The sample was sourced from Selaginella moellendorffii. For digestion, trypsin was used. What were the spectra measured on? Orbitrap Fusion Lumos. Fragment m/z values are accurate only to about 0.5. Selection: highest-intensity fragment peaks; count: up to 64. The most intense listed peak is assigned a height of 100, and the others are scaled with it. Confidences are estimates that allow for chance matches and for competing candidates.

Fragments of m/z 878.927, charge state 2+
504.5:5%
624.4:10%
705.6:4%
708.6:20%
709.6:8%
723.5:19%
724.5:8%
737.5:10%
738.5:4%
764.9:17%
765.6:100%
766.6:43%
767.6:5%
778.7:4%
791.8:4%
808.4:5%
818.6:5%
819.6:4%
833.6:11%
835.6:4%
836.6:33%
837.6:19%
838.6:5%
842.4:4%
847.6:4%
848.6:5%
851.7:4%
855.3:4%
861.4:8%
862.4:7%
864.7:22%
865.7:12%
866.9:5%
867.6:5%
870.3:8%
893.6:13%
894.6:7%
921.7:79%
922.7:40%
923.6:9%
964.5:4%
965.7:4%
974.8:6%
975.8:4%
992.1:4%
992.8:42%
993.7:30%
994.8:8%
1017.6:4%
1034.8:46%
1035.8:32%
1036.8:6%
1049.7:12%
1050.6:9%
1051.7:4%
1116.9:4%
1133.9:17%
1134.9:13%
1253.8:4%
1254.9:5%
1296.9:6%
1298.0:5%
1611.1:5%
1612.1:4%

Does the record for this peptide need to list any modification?
No, there is none to report.

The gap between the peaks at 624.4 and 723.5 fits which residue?
The peaks are 99.1 apart, matching valine (V) with residue mass 99.1.

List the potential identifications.
VDMDYVLGVGGFDLEK
Estimated probability: 0.99

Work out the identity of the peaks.
504.5: y4+; 708.6: y6+; 765.6: y7+; 864.7: y8+; 921.7: y9+; 1034.8: y10+; 1133.9: y11+; 1296.9: y12+; 624.4: b5+; 723.5: b6+; 836.6: b7+; 893.6: b8+; 992.8: b9+; 1049.7: b10+; 1253.8: b12+; 1611.1: b15+; 847.6: y8-NH3+; 705.6: b6-H2O+; 818.6: b7-H2O+; 974.8: b9-H2O+; 870.3: parent-H2O++; 709.6: y6+ isotope; 724.5: b6+ isotope; 766.6: y7+ isotope; 837.6: b7+ isotope; 865.7: y8+ isotope; 894.6: b8+ isotope; 922.7: y9+ isotope; 975.8: b9-H2O+ isotope; 993.7: b9+ isotope; 1035.8: y10+ isotope; 1050.6: b10+ isotope; 1134.9: y11+ isotope; 1298.0: y12+ isotope; 1612.1: b15+ isotope